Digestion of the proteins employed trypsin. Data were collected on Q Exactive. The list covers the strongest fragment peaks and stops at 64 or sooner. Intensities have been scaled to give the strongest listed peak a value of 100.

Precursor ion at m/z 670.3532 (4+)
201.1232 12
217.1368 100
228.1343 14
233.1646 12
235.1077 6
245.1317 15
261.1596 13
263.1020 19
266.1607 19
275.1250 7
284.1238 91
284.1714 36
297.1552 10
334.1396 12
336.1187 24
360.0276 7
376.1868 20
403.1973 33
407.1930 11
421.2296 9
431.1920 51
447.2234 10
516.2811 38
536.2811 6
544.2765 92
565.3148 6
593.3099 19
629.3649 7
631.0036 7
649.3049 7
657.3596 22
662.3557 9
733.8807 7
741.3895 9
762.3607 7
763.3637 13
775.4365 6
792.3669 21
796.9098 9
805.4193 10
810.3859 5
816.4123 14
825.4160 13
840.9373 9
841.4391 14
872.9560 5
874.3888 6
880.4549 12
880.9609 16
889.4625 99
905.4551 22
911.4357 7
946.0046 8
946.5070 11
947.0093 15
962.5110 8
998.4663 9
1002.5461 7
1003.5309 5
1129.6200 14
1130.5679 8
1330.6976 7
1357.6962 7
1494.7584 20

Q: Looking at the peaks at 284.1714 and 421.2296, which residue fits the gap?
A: They sit 137.0582 apart, and that matches histidine (H) (residue mass 137.0589).

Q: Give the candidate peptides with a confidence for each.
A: MIPADFLIPAQSQHPIRDNLHHK [99%]

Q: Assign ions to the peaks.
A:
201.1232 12 unknown
217.1368 100 a2+
228.1343 14 unknown
233.1646 12 unknown
235.1077 6 unknown
245.1317 15 b2+
261.1596 13 unknown
263.1020 19 unknown
266.1607 19 y2-H2O+
275.1250 7 unknown
284.1238 91 internal PAD
284.1714 36 y2+
297.1552 10 internal PAQ
334.1396 12 internal ADF
336.1187 24 unknown
360.0276 7 unknown
376.1868 20 internal DFL
403.1973 33 unknown
407.1930 11 unknown
421.2296 9 y3+
431.1920 51 internal PADF
447.2234 10 internal ADFL
516.2811 38 unknown
536.2811 6 unknown
544.2765 92 internal PADFL
565.3148 6 y9++
593.3099 19 y15+++
629.3649 7 unknown
631.0036 7 y16+++
649.3049 7 internal PAQSQH
657.3596 22 internal PADFLI
662.3557 9 unknown
733.8807 7 unknown
741.3895 9 y12++
762.3607 7 unknown
763.3637 13 unknown
775.4365 6 unknown
792.3669 21 unknown
796.9098 9 y13-NH3++
805.4193 10 y13++
810.3859 5 unknown
816.4123 14 unknown
825.4160 13 unknown
840.9373 9 y14++
841.4391 14 y14++ isotope
872.9560 5 unknown
874.3888 6 unknown
880.4549 12 b16++
880.9609 16 b16++ isotope
889.4625 99 y15++
905.4551 22 unknown
911.4357 7 unknown
946.0046 8 y16++
946.5070 11 y16++ isotope
947.0093 15 y16++ 2nd isotope
962.5110 8 unknown
998.4663 9 unknown
1002.5461 7 y17++
1003.5309 5 unknown
1129.6200 14 y9+
1130.5679 8 unknown
1330.6976 7 unknown
1357.6962 7 unknown
1494.7584 20 unknown

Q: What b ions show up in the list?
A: b2 and b16.